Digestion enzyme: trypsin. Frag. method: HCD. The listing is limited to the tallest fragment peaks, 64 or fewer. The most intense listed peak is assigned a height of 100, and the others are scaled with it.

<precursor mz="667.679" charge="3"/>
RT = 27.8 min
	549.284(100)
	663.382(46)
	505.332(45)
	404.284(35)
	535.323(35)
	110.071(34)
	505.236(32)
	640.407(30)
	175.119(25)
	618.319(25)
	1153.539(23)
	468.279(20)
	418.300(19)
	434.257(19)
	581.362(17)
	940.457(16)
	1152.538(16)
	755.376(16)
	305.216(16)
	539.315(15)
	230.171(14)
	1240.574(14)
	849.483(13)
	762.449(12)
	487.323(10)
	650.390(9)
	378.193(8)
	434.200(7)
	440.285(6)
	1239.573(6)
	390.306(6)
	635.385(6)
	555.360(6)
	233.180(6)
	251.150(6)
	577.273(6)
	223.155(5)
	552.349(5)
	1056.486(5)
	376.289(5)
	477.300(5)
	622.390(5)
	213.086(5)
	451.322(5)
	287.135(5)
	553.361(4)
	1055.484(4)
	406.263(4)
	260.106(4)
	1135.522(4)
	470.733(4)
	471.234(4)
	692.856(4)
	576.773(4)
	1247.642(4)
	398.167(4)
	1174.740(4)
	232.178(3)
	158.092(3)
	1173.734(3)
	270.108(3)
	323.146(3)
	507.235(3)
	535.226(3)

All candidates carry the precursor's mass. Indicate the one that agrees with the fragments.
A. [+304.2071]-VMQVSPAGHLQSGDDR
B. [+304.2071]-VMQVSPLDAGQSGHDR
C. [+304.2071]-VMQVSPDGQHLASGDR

Which one? C, [+304.2071]-VMQVSPDGQHLASGDR. Tally of matched b and y ions: 10 for A, 10 for B and 17 for C.

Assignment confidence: almost certain
Fragment ions:
- b3+, 663.382
- b1+, 404.284
- b2+, 535.323
- immonium H, 110.071
- y5+, 505.236
- y1+, 175.119
- y6+, 618.319
- y11+ 13C, 1153.539
- y9+, 940.457
- y11+, 1152.538
- y7+, 755.376
- cleaved tag, 305.216
- b5+, 849.483
- b4+, 762.449
- y7++, 378.193
- y4+, 434.200
- y12+, 1239.573
- a3+, 635.385
- HL internal, 251.150
- HL-CO internal, 223.155
- y10+ 13C, 1056.486
- a1+, 376.289
- PD internal, 213.086
- y10+, 1055.484
- MQ internal, 260.106
- y11-NH3+, 1135.522
- y9++, 470.733
- y9++ 13C, 471.234
- y11++, 576.773
- PDGQ internal, 398.167
- y1-NH3+, 158.092
- PDG internal, 270.108
- GQH internal, 323.146
- PDGQH internal, 535.226